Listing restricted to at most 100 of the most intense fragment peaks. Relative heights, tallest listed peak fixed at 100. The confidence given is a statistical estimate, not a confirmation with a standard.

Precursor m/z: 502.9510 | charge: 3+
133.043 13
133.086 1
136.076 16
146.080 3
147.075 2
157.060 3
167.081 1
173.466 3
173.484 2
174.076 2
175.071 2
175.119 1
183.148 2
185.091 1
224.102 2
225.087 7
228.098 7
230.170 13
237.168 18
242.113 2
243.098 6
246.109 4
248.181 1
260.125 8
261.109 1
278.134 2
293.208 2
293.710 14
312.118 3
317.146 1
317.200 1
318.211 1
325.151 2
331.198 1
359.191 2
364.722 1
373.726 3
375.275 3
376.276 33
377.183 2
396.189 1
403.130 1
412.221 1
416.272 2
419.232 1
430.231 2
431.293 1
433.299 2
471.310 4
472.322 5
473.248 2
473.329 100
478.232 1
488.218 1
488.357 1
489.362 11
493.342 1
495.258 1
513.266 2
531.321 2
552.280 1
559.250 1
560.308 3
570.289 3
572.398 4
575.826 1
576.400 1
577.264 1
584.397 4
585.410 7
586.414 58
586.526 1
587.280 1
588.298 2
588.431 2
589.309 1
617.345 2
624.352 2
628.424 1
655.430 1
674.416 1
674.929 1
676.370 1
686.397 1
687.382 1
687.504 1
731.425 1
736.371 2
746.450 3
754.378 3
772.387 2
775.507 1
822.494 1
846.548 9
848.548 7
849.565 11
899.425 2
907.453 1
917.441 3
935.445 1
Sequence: SSALATGPSYVPK[+229.1629]
Confidence: 99%
Molecular formula: C65[13C]4H112N15[15N]O21; Bonds covered: 10 of 12; Precursor neutral mass: 1505.831 Da
Peak labels:
- imm Y, 136.076
- a2, 147.075
- b2-H2O, 157.060
- int PS-H2O, 167.081
- b2, 175.071
- int PS, 185.091
- int GPS-H2O, 224.102
- b3-H2O, 228.098
- whole tag, 230.170
- y2^2+, 237.168
- int GPS, 242.113
- b3, 246.109
- a4, 331.198
- b4, 359.191
- y1, 376.276
- b5-H2O, 412.221
- b5, 430.231
- y2, 473.329
- b6-H2O, 513.266
- a7, 560.308
- b7-H2O, 570.289
- y3, 572.398
- b7, 588.298
- b9-H2O, 754.378
- b9, 772.387
- y5, 822.494
- a10, 907.453
- b10-H2O, 917.441
- b10, 935.445

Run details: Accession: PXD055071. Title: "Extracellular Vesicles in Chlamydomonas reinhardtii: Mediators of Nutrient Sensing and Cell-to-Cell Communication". Origin (species): Chlamydomonas reinhardtii. The sample: material: extracellular vesicles from culture medium. Proteins were cut into peptides with trypsin. The mass spectrometer used was Orbitrap Fusion, with HCD as the fragmentation method.